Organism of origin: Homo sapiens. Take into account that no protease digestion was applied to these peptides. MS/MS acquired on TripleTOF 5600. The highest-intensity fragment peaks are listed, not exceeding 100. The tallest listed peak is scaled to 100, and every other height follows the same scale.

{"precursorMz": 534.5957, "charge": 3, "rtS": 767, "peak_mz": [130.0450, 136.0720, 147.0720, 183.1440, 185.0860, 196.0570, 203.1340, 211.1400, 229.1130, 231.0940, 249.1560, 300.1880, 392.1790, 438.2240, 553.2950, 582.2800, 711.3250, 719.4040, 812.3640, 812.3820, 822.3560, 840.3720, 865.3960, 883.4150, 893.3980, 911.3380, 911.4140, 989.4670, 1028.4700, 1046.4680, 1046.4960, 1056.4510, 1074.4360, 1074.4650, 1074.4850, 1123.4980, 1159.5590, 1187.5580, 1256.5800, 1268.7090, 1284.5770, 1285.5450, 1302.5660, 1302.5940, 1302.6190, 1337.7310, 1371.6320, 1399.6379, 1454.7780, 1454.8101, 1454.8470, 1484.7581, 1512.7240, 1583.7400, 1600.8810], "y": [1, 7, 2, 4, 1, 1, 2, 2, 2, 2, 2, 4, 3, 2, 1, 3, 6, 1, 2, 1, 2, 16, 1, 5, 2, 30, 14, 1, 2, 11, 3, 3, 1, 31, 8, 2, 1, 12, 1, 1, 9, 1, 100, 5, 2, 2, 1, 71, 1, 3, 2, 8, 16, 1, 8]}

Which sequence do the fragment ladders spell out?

The precursor m/z of 534.5957 at charge 3+ translates to a neutral mass of 1600.765 Da.

The b ladder begins at 1.007 (a proton) and is read from the N-terminus:
b(n) 438.2240: +437.2167 = a stretch that the mass alone does not identify
b(n) 582.2800: +144.0560 = a gap that may be G + S (this step gives no order)
b(n) 711.3250: +129.0450 = E
b(n) 840.3720: +129.0470 = E
b(n) 911.4140: +71.0420 = A
b(n) 1074.4650: +163.0510 = Y
b(n) 1187.5580: +113.0930 = L/I
b(n) 1302.5660: +115.0080 = D
b(n) 1399.6379: +97.0719 = P
b(n) 1512.7240: +113.0861 = L/I
Remaining mass between the last b ion and MH+ - H2O: 71.04 = A

What the steps support is <437.2167><144.0560>EEAYLDPLA; they leave the rest open. Leu and Ile weigh the same, so both are written L.

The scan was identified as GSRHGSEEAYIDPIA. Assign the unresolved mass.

Gap 437.2167 -> GSRH (437.214)
Gap 144.0560 -> GS (144.053)
Calculated mass 1600.748 Da; observed 1600.765 Da.

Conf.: high, 99%
What each peak is: 300.1880 [y3]; 438.2240 [b4]; 582.2800 [b6]; 711.3250 [b7]; 840.3720 [b8]; 911.4140 [b9]; 1074.4650 [b10]; 1187.5580 [b11]; 1302.5660 [b12]; 1399.6379 [b13]; 1512.7240 [b14]; 822.3560 [b8-H2O]; 893.3980 [b9-H2O]; 1056.4510 [b10-H2O]; 1284.5770 [b12-H2O]; 1285.5450 [b12-NH3]; 812.3640 [a8]; 883.4150 [a9]; 1046.4680 [a10]; 1159.5590 [a11]; 1371.6320 [a13]; 392.1790 [internal YID]